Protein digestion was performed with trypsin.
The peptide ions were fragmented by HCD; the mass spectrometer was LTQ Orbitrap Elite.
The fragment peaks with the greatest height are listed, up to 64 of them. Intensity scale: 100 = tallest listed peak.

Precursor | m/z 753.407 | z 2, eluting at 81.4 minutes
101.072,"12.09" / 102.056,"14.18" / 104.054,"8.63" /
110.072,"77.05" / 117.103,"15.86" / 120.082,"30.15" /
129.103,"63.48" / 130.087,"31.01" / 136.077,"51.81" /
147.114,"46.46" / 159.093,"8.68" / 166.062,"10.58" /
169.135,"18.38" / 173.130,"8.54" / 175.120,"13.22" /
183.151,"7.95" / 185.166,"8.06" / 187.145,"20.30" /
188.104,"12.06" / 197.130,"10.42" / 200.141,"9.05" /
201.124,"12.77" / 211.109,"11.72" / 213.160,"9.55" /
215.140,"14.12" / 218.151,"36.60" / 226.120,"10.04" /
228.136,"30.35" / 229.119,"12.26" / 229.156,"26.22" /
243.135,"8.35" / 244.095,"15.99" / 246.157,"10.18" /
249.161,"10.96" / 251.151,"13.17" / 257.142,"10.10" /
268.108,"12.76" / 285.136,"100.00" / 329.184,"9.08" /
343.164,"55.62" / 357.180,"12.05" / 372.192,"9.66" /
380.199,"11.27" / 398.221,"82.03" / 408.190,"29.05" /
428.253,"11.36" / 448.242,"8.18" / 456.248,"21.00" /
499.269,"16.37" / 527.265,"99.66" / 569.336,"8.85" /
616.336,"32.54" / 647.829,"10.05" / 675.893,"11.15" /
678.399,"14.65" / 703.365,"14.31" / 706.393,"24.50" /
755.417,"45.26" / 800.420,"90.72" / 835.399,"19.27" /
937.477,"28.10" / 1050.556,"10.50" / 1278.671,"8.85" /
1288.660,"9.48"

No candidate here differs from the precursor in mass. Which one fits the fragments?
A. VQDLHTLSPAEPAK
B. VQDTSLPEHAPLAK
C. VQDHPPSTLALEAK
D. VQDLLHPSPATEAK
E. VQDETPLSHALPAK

D - VQDLLHPSPATEAK. Matches among the b and y ions: 8 for A, 6 for B, 6 for C, 15 for D and 6 for E.

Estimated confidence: 0.99
Fragment matches: 800.420 y8, 110.072 imm H, 129.103 y1-H2O, 343.164 b3, 147.114 y1, 218.151 y2, 616.336 y6, 130.087 y1-NH3, 228.136 b2, 937.477 y9, 706.393 b6, 456.248 b4, 678.399 a6, 703.365 y7, 102.056 imm E, 201.124 y2-NH3, 101.072 imm Q, 357.180 internal QDL, 211.109 b2-NH3, 428.253 a4, 1050.556 y10, 1288.660 b12, 329.184 y3-H2O, 200.141 a2, 569.336 b5, 1278.671 y12, 448.242 y4